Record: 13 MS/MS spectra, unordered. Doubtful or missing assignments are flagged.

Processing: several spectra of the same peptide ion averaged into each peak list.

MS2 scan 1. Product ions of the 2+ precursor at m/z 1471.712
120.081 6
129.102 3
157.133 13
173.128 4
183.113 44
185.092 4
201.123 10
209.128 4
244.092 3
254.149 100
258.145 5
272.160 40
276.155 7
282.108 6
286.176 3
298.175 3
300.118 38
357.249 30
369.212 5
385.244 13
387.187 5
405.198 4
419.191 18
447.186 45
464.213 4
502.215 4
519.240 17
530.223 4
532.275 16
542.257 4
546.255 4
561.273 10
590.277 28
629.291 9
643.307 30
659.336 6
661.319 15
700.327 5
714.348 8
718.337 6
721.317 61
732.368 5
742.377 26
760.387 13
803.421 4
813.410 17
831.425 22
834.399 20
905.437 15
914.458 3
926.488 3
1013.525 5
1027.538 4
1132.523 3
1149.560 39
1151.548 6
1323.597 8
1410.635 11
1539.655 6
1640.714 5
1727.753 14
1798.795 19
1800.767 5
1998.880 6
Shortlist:
1) VTAIPSDFITVASTESC(pam)PFAIMANEEK [99%]
Marked peaks: 254.149 b3-H2O+, 721.317 y6+, 447.186 PSDF internal, 183.113 b2-H2O+, 272.160 b3+, 1149.560 y10+, 300.118 PSD internal, 357.249 a4+, 590.277 y5+, 831.425 b8+, 834.399 y7+, 1798.795 y16+, 813.410 b8-H2O+, 519.240 y4+, 661.319 PSDFIT internal, 905.437 y8+, 1727.753 y15+, 385.244 b4+, 1410.635 y12+, 201.123 b2+, 1323.597 y11+, 276.155 y2+, 282.108 PSD-H2O internal, 120.081 imm F, 1640.714 y14+, 387.187 y3-H2O+, 258.145 y2-H2O+, 369.212 AIPS internal, 1027.538 b10-H2O+, 405.198 y3+, 803.421 a8+, 502.215 y4-NH3+, 185.092 PS internal, 173.128 a2+, 129.102 y1-H2O+, 926.488 b9-H2O+, 286.176 TAI internal, 244.092 NE internal, 1132.523 y10-NH3+, 298.175 IPS internal

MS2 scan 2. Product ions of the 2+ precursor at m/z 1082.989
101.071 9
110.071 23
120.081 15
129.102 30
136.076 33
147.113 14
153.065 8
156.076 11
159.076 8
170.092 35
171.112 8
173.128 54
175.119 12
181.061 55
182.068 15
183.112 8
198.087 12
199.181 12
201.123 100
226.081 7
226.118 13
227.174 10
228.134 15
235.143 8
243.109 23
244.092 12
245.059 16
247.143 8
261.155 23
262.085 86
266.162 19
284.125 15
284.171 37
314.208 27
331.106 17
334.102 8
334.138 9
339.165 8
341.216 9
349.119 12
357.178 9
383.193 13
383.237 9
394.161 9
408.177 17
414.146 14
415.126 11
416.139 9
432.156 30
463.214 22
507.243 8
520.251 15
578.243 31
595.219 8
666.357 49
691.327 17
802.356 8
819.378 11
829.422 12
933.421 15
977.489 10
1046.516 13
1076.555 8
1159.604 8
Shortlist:
1) N(ox)MSTYVDY(ox)IINQIDSDNK [99%]
Marked peaks: 262.085 b2+, 136.076 imm Y, 578.243 y5+, 432.156 b4-H2O+, 129.102 y1-H2O+, 261.155 y2+, 463.214 y4+, 331.106 b3-H2O+, 691.327 y6+, 408.177 DY(ox)I internal, 245.059 b2-NH3+, 933.421 y8+, 147.113 y1+, 1046.516 y9+, 349.119 b3+, 819.378 y7+, 394.161 VDY(ox) internal, 341.216 IIN internal, 101.071 imm Q, 357.178 QID internal, 595.219 b5-H2O+, 507.243 VDY(ox)I internal, 802.356 y7-NH3+, 1159.604 y10+

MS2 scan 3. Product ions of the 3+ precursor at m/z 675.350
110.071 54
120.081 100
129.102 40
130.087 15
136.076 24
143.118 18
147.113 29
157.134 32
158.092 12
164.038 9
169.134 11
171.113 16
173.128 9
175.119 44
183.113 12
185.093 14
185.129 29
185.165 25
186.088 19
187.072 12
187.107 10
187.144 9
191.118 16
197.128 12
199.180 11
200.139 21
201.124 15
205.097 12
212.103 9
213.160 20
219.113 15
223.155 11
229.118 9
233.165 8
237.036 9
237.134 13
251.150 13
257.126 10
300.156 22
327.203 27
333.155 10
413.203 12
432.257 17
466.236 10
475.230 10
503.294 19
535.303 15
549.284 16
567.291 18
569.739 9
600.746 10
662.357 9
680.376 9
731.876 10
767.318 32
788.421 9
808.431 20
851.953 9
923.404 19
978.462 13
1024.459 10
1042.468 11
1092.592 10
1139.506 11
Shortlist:
1) VLNIFPS(hex)IDTGVCAASVR [90%]
Marked peaks: 120.081 imm F, 175.119 y1+, 327.203 b3+, 185.165 a2+, 213.160 b2+, 503.294 y5+, 432.257 y4+, 978.462 y10+, 158.092 y1-NH3+

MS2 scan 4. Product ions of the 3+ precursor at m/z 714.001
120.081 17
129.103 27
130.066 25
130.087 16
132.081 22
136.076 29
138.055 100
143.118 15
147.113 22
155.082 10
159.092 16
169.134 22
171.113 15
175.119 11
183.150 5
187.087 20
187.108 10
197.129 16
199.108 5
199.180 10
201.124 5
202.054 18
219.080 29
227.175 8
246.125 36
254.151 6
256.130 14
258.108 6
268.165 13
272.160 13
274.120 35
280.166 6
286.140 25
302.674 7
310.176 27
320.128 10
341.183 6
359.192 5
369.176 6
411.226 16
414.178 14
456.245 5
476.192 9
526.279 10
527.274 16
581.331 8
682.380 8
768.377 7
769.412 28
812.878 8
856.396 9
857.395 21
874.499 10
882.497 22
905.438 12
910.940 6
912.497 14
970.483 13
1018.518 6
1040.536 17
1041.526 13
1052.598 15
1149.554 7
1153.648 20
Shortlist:
1) AM(ox)TPVAWW(diox)MLHEETVYK [50%]
2) AM(ox)TPVAW(diox)WMLHEETVYK [50%]
Marked peaks (first sequence): 219.080 b2+, 136.076 imm Y, 310.176 y2+, 129.103 y1-H2O+, 147.113 y1+, 130.087 y1-NH3+, 159.092 imm W, 256.130 b3-CH4SO+, 268.165 PVA internal, 905.438 y7+, 320.128 b3+, 155.082 b2-CH4SO+, 476.192 AWW(diox) internal, 812.878 y12++, 1149.554 y9+, 768.377 y6+, 1018.518 y8+, 910.940 y14++

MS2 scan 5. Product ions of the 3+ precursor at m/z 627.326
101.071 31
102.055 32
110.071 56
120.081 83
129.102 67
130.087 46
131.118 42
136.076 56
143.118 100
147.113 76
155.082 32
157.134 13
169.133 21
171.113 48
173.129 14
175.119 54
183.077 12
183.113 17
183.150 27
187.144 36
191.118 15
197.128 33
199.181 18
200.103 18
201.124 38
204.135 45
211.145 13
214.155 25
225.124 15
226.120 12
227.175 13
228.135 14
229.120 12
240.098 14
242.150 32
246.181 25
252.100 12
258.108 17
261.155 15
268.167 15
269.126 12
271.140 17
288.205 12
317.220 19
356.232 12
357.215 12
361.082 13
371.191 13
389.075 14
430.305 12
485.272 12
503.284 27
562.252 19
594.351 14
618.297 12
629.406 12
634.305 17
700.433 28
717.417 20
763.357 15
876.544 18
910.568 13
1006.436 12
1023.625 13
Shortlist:
1) LQQIEEETGLTIEQVK plus a sodium ion in place of a proton (+21.982 Da), site not determined [90%]
Marked peaks: 147.113 y1+, 129.102 y1-H2O+, 130.087 y1-NH3+, 242.150 b2+, 102.055 imm E, 101.071 imm Q, 503.284 y4+, 214.155 a2+, 246.181 y2+, 717.417 y6+, 225.124 b2-NH3+, 763.357 b6+, 485.272 y4-H2O+, 357.215 y3-NH3+, 356.232 y3-H2O+

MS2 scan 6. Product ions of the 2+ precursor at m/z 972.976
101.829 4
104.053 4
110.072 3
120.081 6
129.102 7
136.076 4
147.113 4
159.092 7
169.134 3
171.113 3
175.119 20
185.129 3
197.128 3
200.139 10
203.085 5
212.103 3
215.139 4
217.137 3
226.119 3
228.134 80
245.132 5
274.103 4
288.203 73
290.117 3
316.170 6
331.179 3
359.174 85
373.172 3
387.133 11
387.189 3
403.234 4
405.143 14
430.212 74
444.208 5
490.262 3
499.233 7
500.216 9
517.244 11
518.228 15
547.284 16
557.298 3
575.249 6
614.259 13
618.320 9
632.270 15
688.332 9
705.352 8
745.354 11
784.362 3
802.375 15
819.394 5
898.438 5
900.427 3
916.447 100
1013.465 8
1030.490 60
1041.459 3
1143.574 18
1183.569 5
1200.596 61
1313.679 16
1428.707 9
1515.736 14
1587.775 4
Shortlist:
1) (carb)-AIMASDLGLNPNSAGSDIR [99%]
Marked peaks: 916.447 y9+, 359.174 b3+, 228.134 b2+, 430.212 b4+, 288.203 y2+, 1200.596 y12+, 1030.490 y10+, 175.119 y1+, 1143.574 y11+, 1313.679 y13+, 547.284 y5+, 632.270 b6+, 802.375 b8+, 405.143 MASD internal, 1515.736 y15+, 614.259 b6-H2O+, 517.244 b5+, 745.354 b7+, 200.139 a2+, 688.332 y7-NH3+, 618.320 y6+, 1428.707 y14+, 1013.465 y10-NH3+, 705.352 y7+, 499.233 b5-H2O+, 316.170 IMA internal, 245.132 IM internal, 819.394 y8+, 1183.569 y12-NH3+, 203.085 MA internal, 898.438 y9-H2O+, 104.053 imm M, 274.103 ASD internal, 403.234 y3+, 387.189 ASDL internal, 331.179 a3+, 784.362 b8-H2O+, 212.103 NP internal, 290.117 MAS internal, 373.172 SDLG internal, 171.113 LG internal, 217.137 IM-CO internal, 490.262 y4+

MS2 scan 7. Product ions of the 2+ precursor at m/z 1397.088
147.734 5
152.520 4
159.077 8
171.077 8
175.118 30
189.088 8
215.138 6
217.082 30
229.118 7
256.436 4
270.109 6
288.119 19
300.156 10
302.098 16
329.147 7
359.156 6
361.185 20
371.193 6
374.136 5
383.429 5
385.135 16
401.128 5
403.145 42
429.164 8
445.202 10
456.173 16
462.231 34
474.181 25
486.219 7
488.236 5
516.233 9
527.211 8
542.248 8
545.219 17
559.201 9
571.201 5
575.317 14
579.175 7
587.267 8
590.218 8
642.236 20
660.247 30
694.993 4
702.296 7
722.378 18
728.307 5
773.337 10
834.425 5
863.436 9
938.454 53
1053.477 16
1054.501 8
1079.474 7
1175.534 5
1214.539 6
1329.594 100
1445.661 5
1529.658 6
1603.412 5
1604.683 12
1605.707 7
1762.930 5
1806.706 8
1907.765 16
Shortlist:
1) TDADAADLITSDC(cam)DP(ox)YDSEFITGER [99%]
Marked peaks: 1329.594 y11+, 938.454 y8+, 403.145 b4+, 462.231 y4+, 660.247 b7+, 175.118 y1+, 217.082 b2+, 474.181 b5+, 361.185 y3+, 642.236 b7-H2O+, 288.119 b3+, 722.378 y6+, 545.219 b6+, 302.098 DAD internal, 1907.765 y16+, 456.173 b5-H2O+, 1053.477 y9+, 385.135 b4-H2O+, 575.317 y5+, 300.156 ADL internal, 773.337 b8+, 445.202 y4-NH3+, 189.088 a2+, 527.211 b6-H2O+, 1806.706 y15+, 159.077 TG internal, 329.147 ADAA internal, 229.118 DL internal, 371.193 AADL internal, 215.138 IT internal, 270.109 b3-H2O+

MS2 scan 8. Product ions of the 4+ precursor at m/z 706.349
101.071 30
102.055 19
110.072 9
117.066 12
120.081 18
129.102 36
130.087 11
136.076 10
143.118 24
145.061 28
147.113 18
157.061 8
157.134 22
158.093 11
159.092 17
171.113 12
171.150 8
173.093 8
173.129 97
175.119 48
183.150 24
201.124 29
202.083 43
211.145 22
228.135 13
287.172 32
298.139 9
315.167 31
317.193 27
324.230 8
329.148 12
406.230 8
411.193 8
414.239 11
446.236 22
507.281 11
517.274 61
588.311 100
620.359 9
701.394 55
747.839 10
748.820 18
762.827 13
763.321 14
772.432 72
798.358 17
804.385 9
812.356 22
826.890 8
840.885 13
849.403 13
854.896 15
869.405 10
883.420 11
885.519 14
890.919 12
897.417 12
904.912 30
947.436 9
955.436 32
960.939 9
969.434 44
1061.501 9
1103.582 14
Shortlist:
1) SGGLVVNDIAQLAGMSEQEIALAAEAAR with a potassium ion in place of a proton (+37.956 Da) (unlocalised) [90%]
Marked peaks: 588.311 y6+, 772.432 y8+, 517.274 y5+, 701.394 y7+, 175.119 y1+, 202.083 b3+, 287.172 a4+, 315.167 b4+, 101.071 imm Q, 145.061 b2+, 317.193 y3+, 446.236 y4+, 102.055 imm E, 885.519 y9+, 228.135 GGL internal, 117.066 a2+, 158.093 y1-NH3+, 414.239 b5+

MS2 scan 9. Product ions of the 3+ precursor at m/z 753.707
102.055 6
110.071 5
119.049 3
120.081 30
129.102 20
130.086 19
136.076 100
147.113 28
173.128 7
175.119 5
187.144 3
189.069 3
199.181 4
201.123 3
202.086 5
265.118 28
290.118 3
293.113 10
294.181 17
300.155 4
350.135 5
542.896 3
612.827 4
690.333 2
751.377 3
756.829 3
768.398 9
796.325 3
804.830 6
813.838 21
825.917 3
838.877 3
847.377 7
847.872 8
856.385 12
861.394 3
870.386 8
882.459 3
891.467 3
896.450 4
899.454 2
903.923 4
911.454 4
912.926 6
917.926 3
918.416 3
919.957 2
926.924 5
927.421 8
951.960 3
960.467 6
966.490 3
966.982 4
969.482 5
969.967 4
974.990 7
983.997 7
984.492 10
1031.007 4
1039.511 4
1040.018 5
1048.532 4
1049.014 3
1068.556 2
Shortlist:
1) YEGEIIQSDRPGENILLFK plus a potassium ion in place of a proton (+37.956 Da), site not determined [99%]
Marked peaks: 136.076 imm Y, 120.081 imm F, 265.118 a2+, 147.113 y1+, 813.838 b14++, 129.102 y1-H2O+, 130.086 y1-NH3+, 294.181 y2+, 293.113 b2+, 984.492 y17++ isotope, 870.386 b15++, 927.421 b16++ isotope, 983.997 y17++, 804.830 b14-H2O++, 102.055 imm E, 350.135 b3+, 1040.018 y18-NH3++, 926.924 b16++, 612.827 y10++, 1039.511 y18-H2O++, 1048.532 y18++, 896.450 y7-H2O+, 300.155 GEI internal, 918.416 b16-NH3++, 882.459 y15-NH3++, 756.829 b13++, 917.926 b16-H2O++, 861.394 b15-H2O++, 825.917 y14-NH3++, 1068.556 y9+

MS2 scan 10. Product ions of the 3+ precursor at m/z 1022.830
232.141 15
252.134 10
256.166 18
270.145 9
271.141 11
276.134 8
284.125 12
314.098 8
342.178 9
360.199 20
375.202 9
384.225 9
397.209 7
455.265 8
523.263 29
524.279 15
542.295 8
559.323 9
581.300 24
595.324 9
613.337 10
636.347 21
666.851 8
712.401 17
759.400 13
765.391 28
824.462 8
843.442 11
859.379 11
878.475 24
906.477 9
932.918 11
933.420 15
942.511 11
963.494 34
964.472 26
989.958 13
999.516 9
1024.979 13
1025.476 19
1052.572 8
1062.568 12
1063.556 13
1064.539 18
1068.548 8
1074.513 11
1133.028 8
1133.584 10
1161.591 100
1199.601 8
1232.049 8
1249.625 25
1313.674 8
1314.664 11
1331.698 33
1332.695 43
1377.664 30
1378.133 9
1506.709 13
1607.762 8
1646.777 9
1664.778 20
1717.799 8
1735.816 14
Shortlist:
1) IAAGASAVM(ox)VGS(prop)MLAGTEESPGEIELYQGR [65%]
2) IAAGASAVMVGS(prop)M(ox)LAGTEESPGEIELYQGR [35%]
Marked peaks (first sequence): 1161.591 y10+, 1377.664 y12+, 523.263 y4+, 765.391 y6+, 878.475 y7+, 581.300 y10++, 636.347 y5+, 1664.778 y15+, 360.199 y3+, 1064.539 y9+, 256.166 b3+, 232.141 y2+, 524.279 b7-H2O+, 1735.816 y16+, 1506.709 y13+, 284.125 PGE internal, 271.141 AAGA internal, 1646.777 y15-H2O+, 384.225 b5+, 1607.762 y14+, 1717.799 y16-H2O+, 542.295 b7+, 397.209 PGEI internal

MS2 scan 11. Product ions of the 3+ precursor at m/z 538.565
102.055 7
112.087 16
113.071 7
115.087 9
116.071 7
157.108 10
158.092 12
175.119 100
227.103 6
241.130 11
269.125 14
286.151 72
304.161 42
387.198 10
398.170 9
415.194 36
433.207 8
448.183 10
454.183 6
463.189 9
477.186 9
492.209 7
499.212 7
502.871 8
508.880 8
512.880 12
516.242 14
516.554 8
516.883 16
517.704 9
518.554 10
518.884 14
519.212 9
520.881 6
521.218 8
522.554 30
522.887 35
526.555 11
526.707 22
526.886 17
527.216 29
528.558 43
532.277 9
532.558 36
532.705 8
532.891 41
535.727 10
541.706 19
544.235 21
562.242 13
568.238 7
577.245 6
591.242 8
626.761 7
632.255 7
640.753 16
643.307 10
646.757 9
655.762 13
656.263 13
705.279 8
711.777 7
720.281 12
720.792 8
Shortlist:
1) REEESAAAAEVEER with a potassium ion in place of a proton (+37.956 Da); the site is not settled [99%]
Marked peaks: 175.119 y1+, 286.151 b2+, 304.161 y2+, 532.891 parent-NH3+++, 415.194 b3+, 532.558 parent-H2O+++, 541.706 b10++, 112.087 imm R-NH3, 269.125 b2-NH3+, 656.263 y12-NH3++, 655.762 b12++, 720.281 b13++, 158.092 y1-NH3+, 157.108 y1-H2O+, 643.307 y5-H2O+, 387.198 a3+, 646.757 b12-H2O++, 532.277 y4+, 398.170 b3-NH3+, 477.186 b9++, 433.207 y3+, 720.792 y13-NH3++, 532.705 b10-H2O++, 591.242 b11++, 711.777 b13-NH3++, 102.055 imm E

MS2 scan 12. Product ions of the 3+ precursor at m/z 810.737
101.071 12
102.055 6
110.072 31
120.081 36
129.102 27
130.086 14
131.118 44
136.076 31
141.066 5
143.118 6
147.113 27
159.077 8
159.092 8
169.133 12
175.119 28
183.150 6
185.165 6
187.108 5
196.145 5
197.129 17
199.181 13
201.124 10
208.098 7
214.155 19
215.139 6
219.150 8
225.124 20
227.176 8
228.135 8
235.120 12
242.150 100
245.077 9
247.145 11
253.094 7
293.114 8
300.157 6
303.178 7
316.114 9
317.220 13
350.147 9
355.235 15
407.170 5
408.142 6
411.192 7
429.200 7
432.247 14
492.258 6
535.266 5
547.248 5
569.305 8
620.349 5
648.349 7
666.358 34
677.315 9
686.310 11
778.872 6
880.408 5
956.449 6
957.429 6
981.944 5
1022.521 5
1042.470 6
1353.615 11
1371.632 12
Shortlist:
1) LQILADEYLPVDEGGIPHDGLK with a potassium ion in place of a proton (+37.956 Da) (unlocalised) [90%]
Marked peaks: 242.150 b2+, 666.358 y6+, 136.076 imm Y, 110.072 imm H, 129.102 y1-H2O+, 147.113 y1+, 225.124 b2-NH3+, 214.155 a2+, 197.129 PV internal, 355.235 b3+, 130.086 y1-NH3+, 432.247 y4+, 199.181 IL-CO internal, 317.220 y3+, 169.133 PV-CO internal, 235.120 PH internal, 1371.632 y13+, 101.071 imm Q, 1353.615 y13-H2O+, 316.114 ADE internal, 350.147 PHD internal, 245.077 DE internal, 677.315 y13-H2O++, 293.114 EY internal, 228.135 GGI internal, 227.176 IL internal, 569.305 y5+, 429.200 LADE internal, 648.349 y6-H2O+, 253.094 HD internal, 408.142 DEY internal, 102.055 imm E, 300.157 LAD internal, 981.944 y18++, 880.408 y16-NH3++, 1022.521 y10+, 407.170 PHDG internal

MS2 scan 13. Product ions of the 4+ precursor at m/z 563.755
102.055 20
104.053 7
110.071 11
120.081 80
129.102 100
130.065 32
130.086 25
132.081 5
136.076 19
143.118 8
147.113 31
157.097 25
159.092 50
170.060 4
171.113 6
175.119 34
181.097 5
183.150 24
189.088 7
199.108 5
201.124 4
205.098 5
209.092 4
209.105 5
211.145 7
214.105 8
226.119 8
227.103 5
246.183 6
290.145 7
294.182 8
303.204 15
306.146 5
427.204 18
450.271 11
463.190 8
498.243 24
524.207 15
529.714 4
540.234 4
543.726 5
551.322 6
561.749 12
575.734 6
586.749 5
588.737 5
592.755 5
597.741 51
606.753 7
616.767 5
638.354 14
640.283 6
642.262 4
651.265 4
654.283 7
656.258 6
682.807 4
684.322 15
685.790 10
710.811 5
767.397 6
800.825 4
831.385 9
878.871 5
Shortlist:
1) GVEPIYETMPGWSESTFGVK and a potassium ion in place of a proton (+37.956 Da), position not fixed by the fragments [90%]
Marked peaks: 129.102 a2+, 120.081 imm F, 159.092 imm W, 147.113 y1+, 130.086 y1-NH3+, 157.097 b2+, 183.150 PI-CO internal, 102.055 imm E, 136.076 imm Y, 303.204 y3+, 638.354 y6+, 450.271 y4+, 211.145 PI internal, 189.088 ST internal, 104.053 imm M, 767.397 y7+, 246.183 y2+, 551.322 y5+, 878.871 y15++, 306.146 TFG internal, 227.103 EP internal, 199.108 EP-CO internal, 205.098 FG internal, 209.092 EP-H2O internal, 642.262 PIYE(k)T internal

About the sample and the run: The analysed material came from Escherichia coli. Ion dissociation was performed by HCD.